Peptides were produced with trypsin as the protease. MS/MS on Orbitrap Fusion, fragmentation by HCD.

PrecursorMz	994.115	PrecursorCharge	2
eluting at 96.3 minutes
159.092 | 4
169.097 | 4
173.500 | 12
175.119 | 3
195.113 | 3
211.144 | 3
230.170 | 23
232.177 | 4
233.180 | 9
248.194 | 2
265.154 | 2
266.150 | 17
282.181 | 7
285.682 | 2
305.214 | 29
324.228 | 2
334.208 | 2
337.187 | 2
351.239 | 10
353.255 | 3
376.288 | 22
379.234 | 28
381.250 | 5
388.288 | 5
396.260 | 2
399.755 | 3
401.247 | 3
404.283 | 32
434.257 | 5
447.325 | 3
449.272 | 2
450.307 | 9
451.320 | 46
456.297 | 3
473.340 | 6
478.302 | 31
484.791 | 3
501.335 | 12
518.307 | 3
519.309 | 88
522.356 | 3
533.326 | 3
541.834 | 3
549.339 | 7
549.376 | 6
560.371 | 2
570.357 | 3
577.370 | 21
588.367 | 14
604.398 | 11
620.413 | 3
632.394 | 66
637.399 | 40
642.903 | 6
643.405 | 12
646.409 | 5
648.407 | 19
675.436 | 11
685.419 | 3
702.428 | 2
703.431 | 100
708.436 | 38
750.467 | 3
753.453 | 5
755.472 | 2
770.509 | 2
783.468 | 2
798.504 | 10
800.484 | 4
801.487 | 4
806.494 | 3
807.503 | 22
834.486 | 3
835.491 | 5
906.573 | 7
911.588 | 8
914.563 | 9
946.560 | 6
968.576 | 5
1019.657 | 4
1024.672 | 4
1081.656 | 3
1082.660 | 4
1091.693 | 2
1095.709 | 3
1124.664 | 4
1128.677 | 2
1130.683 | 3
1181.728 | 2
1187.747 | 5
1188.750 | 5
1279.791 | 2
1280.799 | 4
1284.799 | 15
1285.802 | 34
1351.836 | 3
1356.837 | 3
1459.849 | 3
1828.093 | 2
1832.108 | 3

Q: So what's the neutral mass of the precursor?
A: Mass (neutral) 1986.215 Da, computed as (m/z − 1.00728) × 2.

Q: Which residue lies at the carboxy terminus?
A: Lysine, symbol K.

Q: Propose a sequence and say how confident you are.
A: (tmtpro)-VDLAPPALVVAWK(tmtpro)
How sure: secure

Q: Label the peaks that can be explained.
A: immonium W at 159.092 | AP internal at 169.097 | PP internal at 195.113 | APP internal at 266.150 | LAP internal at 282.181 | tag ion at 305.214 | APPA internal at 337.187 | a1 at 376.288 | LAPP internal at 379.234 | PALV internal at 381.250 | b1 at 404.283 | y1 at 451.320 | PPALV internal at 478.302 | b2 at 519.309 | PPALVV internal at 577.370 | a3 at 604.398 | b3 at 632.394 | y2 at 637.399 | y9 2+ at 642.903 | a4 at 675.436 | b4-H2O at 685.419 | b4 at 703.431 | y3 at 708.436 | y12-H2O 2+ at 783.468 | b5 at 800.484 | y4 at 807.503 | y5 at 906.573 | b7 at 968.576 | y6 at 1019.657 | b8 at 1081.656 | b8 isotope at 1082.660 | y8 at 1187.747 | y8 isotope at 1188.750 | b10 at 1279.791 | y9 at 1284.799